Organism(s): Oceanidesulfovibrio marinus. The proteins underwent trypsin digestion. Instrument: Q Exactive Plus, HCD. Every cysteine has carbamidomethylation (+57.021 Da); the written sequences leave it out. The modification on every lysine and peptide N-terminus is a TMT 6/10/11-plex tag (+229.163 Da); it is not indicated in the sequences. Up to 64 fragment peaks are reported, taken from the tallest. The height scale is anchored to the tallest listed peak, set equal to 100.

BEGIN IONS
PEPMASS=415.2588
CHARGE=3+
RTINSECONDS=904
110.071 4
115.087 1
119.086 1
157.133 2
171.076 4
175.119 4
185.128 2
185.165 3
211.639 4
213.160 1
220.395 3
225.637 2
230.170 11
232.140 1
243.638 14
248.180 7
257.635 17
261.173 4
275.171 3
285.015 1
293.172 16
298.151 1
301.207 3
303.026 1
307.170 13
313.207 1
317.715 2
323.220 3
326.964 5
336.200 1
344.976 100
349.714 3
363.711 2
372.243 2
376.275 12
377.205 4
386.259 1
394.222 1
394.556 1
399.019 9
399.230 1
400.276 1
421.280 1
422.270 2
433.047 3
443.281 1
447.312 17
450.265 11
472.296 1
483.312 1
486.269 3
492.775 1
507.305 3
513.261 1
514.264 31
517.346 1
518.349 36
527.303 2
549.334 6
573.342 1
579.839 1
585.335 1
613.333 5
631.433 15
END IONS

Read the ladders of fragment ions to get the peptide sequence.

For precursor m/z 415.2588 and charge 3+: neutral mass 1242.755 Da.

y ions, from the C-terminus, starting at water plus a proton (19.018):
y1 376.275: +357.257 = K(+229.16)
y2 447.312: +71.037 = A
y3 518.349: +71.037 = A
y4 631.433: +113.084 = L/I
Step from the last y ion to MH+: 612.33 = a gap that this step does not resolve

b ions: N-terminus first, starting mass one proton (1.007):
b1 377.205: +376.198 = M(+15.99) with the terminal +229.16
b2 514.264: +137.059 = H
b3 613.333: +99.069 = V

Matched to M[+15.9949]HVIAAK, 1242.752 Da calc. The masses do not tell L from I, so that choice is not read from the ladders.

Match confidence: 99%
Assigned peaks: {"y3": 518.349, "b2": 514.264, "b2²⁺": 257.635, "y2": 447.312, "y4": 631.433, "b3²⁺": 307.170, "y1": 376.275, "intact tag": 230.170, "b2-CH4SO": 450.265, "b3-CH4SO": 549.334, "b3": 613.333, "b1": 377.205, "imm(H)": 110.071, "a2": 486.269, "b4²⁺": 363.711, "a3": 585.335, "b5²⁺": 399.230}